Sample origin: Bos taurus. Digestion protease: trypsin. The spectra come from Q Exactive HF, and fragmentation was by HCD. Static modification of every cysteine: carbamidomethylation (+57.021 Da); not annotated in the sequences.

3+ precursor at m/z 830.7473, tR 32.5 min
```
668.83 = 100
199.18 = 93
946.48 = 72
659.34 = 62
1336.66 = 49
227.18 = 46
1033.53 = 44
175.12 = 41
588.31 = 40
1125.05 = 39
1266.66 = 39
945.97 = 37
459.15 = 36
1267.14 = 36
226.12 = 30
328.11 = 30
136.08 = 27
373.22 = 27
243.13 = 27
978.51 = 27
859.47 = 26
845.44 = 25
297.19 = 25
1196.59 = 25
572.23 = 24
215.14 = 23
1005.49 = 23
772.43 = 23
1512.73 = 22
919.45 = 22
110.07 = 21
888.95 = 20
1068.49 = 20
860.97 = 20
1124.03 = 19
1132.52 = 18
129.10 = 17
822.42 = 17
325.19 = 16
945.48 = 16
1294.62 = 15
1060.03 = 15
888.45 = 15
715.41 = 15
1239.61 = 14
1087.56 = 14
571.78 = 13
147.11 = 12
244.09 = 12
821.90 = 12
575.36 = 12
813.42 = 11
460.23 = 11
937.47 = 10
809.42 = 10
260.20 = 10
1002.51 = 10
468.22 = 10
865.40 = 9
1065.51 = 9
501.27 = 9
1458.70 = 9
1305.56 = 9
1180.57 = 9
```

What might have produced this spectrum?
LLEGEDAHLSTQYSSSLASQPTR
Estimated confidence: secure, 99%

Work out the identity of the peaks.
175.12 (y1) | 373.22 (y3) | 501.27 (y4) | 588.31 (y5) | 659.34 (y6) | 772.43 (y7) | 859.47 (y8) | 946.48 (y9) | 1033.53 (y10) | 1196.59 (y11) | 1512.73 (y14) | 813.42 (y15^2) | 1132.52 (y21^2) | 227.18 (b2) | 865.40 (b8) | 1065.51 (b10) | 1294.62 (b12) | 1180.57 (y22-NH3^2) | 199.18 (a2) | 215.14 (LE-CO internal) | 226.12 (QP internal) | 243.13 (LE internal) | 110.07 (immonium H) | 136.08 (immonium Y)

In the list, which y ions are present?
y1, y3, y4, y5, y6, y7, y8, y9, y10, y11, y14, y15 and y21.